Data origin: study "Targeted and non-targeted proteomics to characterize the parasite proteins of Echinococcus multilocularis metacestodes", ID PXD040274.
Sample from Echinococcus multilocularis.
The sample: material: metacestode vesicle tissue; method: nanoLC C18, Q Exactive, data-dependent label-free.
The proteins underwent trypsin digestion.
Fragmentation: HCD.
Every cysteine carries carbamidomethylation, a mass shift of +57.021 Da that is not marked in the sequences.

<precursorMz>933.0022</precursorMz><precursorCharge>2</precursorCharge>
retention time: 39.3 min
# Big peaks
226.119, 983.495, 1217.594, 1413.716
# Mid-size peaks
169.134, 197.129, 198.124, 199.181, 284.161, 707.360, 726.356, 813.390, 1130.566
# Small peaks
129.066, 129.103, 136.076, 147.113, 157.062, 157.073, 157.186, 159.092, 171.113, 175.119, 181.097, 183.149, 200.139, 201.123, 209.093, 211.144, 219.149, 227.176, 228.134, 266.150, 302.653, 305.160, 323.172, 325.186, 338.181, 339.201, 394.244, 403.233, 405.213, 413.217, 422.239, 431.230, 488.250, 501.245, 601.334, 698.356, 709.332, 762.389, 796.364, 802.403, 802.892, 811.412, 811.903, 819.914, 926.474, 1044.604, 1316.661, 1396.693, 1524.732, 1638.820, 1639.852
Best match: LIPQPVSFGISPQYYR
Confidence in the match: secure, 99%
Theoretical neutral mass: 1863.9883 Da; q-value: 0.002; Specificity: one end was not made by the enzyme; Residues whose order the peaks leave open: P3-Q4, P12-Q13
Peak annotations:
136.08  Imm-Y
169.13  internal PV-CO
171.11  internal GI
175.12  y(1)
183.15  internal IP-CO
197.13  internal PV
198.12  internal PQ-CO
199.18  a(2)
201.12  internal IS
211.14  internal IP
226.12  internal PQ
227.18  b(2)
266.15  internal PVS-H2O
284.16  internal PVS
323.17  internal PQP
325.19  internal QPV
338.18  y(2)
339.20  internal IPQ
405.21  internal SFGI
422.24  internal PQPV
431.23  internal PVSF
488.25  internal PVSFG
501.25  y(3)
601.33  internal PVSFGI
698.36  y(12)-H2O 2+
707.36  y(12) 2+
709.33  y(5)-NH3
726.36  y(5)
762.39  y(13)-H2O 2+
796.36  y(6)-NH3
811.41  y(14)-NH3 2+
813.39  y(6)
819.91  y(14) 2+
926.47  y(7)
983.50  y(8)
1130.57  y(9)
1217.59  y(10)
1316.66  y(11)
1396.69  y(12)-NH3
1413.72  y(12)
1524.73  y(13)-NH3
1638.82  y(14)